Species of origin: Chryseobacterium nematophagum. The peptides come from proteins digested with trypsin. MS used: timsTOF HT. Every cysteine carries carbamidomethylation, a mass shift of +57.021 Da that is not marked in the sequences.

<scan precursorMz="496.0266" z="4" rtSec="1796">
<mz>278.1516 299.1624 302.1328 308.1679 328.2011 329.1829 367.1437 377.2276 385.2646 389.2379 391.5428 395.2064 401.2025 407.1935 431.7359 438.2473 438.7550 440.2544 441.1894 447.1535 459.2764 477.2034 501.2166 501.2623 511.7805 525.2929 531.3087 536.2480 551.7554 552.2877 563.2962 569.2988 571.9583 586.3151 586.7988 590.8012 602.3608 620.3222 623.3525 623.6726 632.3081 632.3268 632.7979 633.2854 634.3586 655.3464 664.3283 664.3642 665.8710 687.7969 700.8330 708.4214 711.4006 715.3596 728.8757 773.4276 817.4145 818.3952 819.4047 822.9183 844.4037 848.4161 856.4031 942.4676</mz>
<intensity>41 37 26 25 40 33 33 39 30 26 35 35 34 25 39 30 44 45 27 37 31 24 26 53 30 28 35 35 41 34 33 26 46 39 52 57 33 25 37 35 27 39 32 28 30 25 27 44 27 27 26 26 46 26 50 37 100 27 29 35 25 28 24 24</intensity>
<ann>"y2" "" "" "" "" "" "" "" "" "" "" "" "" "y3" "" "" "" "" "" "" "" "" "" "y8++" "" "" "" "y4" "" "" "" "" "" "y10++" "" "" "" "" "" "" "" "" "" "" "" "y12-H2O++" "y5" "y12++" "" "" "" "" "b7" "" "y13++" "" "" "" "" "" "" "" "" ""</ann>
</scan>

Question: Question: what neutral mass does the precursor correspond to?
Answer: Multiplying (m/z − 1.00728) by 4 gives a neutral mass of 1980.077 Da.

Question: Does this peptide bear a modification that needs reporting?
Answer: No modification to report.

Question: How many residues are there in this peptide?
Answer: Its length is 18 residues.

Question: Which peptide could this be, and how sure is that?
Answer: IKPSVEGVGIHSIKEEMK (0.99)

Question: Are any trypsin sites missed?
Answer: Missed cleavage count: 1; located after K14.